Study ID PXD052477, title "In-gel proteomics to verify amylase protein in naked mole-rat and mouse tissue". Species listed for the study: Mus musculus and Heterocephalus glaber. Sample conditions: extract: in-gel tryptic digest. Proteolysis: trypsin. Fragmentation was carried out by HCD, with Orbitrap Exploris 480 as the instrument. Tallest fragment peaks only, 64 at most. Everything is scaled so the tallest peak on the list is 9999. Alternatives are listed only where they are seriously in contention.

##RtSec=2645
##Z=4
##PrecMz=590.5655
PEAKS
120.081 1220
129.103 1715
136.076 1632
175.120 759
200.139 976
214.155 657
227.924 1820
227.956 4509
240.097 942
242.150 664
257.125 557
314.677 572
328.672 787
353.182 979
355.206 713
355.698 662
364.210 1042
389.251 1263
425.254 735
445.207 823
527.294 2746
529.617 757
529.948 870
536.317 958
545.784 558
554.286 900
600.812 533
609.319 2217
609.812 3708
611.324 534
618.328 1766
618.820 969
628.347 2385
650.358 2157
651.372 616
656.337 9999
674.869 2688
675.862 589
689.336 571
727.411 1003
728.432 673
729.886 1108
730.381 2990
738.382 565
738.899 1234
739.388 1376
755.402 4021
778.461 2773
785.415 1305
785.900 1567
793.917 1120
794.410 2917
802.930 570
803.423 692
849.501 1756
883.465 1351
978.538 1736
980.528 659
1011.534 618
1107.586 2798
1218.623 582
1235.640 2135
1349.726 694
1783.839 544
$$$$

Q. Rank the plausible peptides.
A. LREQEVQQLQEEAKNFITR
Posterior probability: 99%

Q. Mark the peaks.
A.
- b5, 656.337
- b6, 755.402
- y10-NH3 2+, 609.812
- y12-NH3 2+, 730.381
- y13-NH3 2+, 794.410
- y9, 1107.586
- y6, 778.461
- b4, 527.294
- y11 2+, 674.869
- a5, 628.347
- y10-H2O 2+, 609.319
- y5, 650.358
- y10, 1235.640
- y10 2+, 618.328
- y7, 849.501
- y8, 978.538
- b7, 883.465
- y3, 389.251
- y12 2+, 738.899
- imm F, 120.081
- y13-H2O 2+, 793.917
- y12-H2O 2+, 729.886
- a6, 727.411
- int(AK), 200.139
- y4, 536.317
- y9 2+, 554.286
- b5 2+, 328.672
- y1, 175.120
- y7 2+, 425.254
- int(QL), 242.150
- int(QL-CO), 214.155
- b8, 1011.534
- y10-NH3, 1218.623
- y13 2+, 802.930
- b6-NH3, 738.382
- y9-NH3 2+, 545.784
- int(QQ), 257.125